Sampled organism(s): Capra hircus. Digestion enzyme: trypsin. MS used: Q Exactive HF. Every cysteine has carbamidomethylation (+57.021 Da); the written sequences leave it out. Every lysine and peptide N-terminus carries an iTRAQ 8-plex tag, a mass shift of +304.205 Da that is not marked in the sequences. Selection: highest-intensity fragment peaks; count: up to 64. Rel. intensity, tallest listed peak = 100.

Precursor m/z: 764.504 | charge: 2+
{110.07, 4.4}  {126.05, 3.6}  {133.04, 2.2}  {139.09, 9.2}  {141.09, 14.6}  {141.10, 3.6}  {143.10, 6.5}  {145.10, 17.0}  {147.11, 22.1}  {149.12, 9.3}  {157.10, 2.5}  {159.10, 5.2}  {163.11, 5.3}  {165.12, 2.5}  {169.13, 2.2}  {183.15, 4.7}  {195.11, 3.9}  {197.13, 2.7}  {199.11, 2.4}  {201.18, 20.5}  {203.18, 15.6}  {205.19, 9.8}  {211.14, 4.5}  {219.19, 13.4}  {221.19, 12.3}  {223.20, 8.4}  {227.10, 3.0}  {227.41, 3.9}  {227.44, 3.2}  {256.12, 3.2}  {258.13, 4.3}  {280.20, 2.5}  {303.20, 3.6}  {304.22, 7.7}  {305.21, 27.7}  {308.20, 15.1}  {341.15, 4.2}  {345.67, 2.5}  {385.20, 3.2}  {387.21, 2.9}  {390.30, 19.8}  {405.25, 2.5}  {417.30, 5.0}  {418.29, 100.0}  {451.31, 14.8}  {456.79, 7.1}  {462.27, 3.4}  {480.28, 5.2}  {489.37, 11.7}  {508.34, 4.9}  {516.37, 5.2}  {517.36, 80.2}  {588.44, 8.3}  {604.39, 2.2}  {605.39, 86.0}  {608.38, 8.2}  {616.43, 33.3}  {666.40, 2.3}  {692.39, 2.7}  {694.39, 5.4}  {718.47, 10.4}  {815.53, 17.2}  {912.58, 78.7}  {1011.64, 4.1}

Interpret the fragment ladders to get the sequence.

Precursor m/z 764.504, charge 2+, neutral mass 1526.993 Da.

y series, read from the C-terminus, beginning at water plus a proton (19.018):
y1 451.31: +432.29 = K(+304.21)
y2 508.34: +57.03 = G
y3 605.39: +97.05 = P
y4 718.47: +113.08 = L/I
y5 815.53: +97.06 = P
y6 912.58: +97.05 = P
y7 1011.64: +99.06 = V
From the last y ion to the whole peptide (MH+): 516.36 = a gap, perhaps L/I + V, after taking off the terminal +304.21

b series from the N-terminal end, starting value H+ (1.007):
b1 418.29: +417.28 = L/I with the terminal +304.21
b2 517.36: +99.07 = V
b3 616.43: +99.07 = V

The peptide that matches is IVVPPLPGK, with a calculated mass of 1527.001 Da. These steps cannot tell L from I.

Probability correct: 99%
Peak identities:
| m/z | ion |
|---|---|
| 418.29 | b1 |
| 605.39 | y3 |
| 517.36 | b2 |
| 912.58 | y6 |
| 616.43 | b3 |
| 305.21 | intact tag |
| 390.30 | a1 |
| 815.53 | y5 |
| 308.20 | int(PPL) |
| 451.31 | y1 |
| 489.37 | a2 |
| 718.47 | y4 |
| 588.44 | a3 |
| 456.79 | y6^2+ |
| 508.34 | y2 |
| 183.15 | int(PL-28) |
| 211.14 | int(PL) |
| 1011.64 | y7 |
| 195.11 | int(PP) |